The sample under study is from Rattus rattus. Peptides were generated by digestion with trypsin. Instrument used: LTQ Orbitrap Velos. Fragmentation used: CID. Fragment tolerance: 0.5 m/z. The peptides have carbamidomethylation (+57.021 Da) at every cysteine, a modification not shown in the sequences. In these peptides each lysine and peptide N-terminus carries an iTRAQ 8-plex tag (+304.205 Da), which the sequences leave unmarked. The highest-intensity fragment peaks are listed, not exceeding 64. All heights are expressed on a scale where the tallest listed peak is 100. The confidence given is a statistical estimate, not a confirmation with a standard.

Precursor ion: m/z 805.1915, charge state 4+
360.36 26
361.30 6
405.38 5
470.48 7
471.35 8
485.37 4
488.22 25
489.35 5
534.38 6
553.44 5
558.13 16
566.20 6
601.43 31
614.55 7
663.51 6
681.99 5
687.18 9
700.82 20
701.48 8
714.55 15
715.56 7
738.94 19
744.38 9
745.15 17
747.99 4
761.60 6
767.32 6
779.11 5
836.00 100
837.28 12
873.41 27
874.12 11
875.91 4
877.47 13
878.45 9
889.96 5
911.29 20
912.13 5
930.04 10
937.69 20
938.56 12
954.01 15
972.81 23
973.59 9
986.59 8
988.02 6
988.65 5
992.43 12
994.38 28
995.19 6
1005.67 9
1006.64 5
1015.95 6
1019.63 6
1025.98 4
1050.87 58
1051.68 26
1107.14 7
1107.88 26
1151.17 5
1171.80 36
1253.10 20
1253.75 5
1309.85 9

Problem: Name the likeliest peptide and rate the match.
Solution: QAAAQEERLADLASDLLLQYLLQGGAR [very strong, 99%]

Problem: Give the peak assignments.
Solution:
y4 360.36
y5 488.22
y6 601.43
y7 714.55
y8 877.47
y9 1005.67
y19²⁺ 1015.95
b10²⁺ 687.18
b11²⁺ 744.38
b15²⁺ 937.69
b16²⁺ 994.38
b17²⁺ 1050.87
b18²⁺ 1107.14
b20²⁺ 1253.10
y5-NH3 471.35
y9-NH3 988.65
a1 405.38
y4+i 361.30
y5+i 489.35
y7+i 715.56
y8+i 878.45
y9+i 1006.64

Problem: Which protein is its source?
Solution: Neurosecretory protein VGF (Vgf, P20156, Rattus norvegicus), residues 319 to 345.

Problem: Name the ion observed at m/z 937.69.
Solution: m/z 937.69 is identified as b15²⁺, representing the first 15 residues (QAAAQEERLADLASD), charge 2+.